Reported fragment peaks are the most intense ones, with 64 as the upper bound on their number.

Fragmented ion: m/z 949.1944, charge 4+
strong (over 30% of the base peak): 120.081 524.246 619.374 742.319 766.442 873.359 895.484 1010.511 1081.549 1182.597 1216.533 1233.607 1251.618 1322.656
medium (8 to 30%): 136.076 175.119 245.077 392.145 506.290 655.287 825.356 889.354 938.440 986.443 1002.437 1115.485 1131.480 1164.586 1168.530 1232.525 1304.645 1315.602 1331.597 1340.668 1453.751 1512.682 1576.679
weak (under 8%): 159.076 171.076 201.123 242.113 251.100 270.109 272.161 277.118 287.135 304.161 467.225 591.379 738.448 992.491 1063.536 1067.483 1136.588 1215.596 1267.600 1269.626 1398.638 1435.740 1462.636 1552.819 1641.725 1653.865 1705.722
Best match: (+304.21)-SNLFEDATSALVTGQSYENM(+15.99)VTEIMSMGYER
Reliability: 0.98
Modifications: a TMTpro tag on the N-terminus and oxidation on M20
Chemical formula: C155[13C]7H254N38[15N]2O58S3
Calculated mass: 3792.7493 Da
Precursor mass error: -0.2 ppm
Intensity explained: 82%
Bonds covered: 26 of 30
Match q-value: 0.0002
Source protein: UV excision repair protein RAD23 homolog B (Rad23b, Q4KMA2)
Species: Rattus norvegicus
Measured neutral mass: 3792.748 Da
Labelled peaks:
- y1, 175.12
- y2, 304.16
- y3, 467.23
- y4, 524.25
- y5, 655.29
- y6, 742.32
- y7, 873.36
- y8, 986.44
- y9, 1115.49
- y10, 1216.53
- y11, 1315.60
- y12, 1462.64
- y13, 1576.68
- y14, 1705.72
- b2, 506.29
- b3, 619.37
- b4, 766.44
- b5, 895.48
- b6, 1010.51
- b7, 1081.55
- b8, 1182.60
- b9, 1269.63
- b10, 1340.67
- b11, 1453.75
- b12, 1552.82
- b13, 1653.87
- y2-NH3, 287.14
- y12-CH4SO, 1398.64
- y13-CH4SO, 1512.68
- y14-CH4SO, 1641.73
- b7-H2O, 1063.54
- b8-H2O, 1164.59
- b9-H2O, 1251.62
- b10-H2O, 1322.66
- b11-H2O, 1435.74
- a3, 591.38
- a4, 738.45
- internal SA, 159.08
- internal VT, 201.12
- internal ED, 245.08
- internal SAL, 272.16
- internal FE, 277.12
- internal FED, 392.15
- imm. F, 120.08
- imm. Y, 136.08

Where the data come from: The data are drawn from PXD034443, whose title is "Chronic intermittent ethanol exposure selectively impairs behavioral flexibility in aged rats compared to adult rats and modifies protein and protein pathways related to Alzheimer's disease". The specimen is from Rattus norvegicus. Conditions of this sample: material: hippocampus; time: aged (70 weeks old at start); tmt mix: ethanol gavage and water gavage rats; fraction: 1. For digestion, trypsin was used. Instrument for these spectra: Q Exactive HF.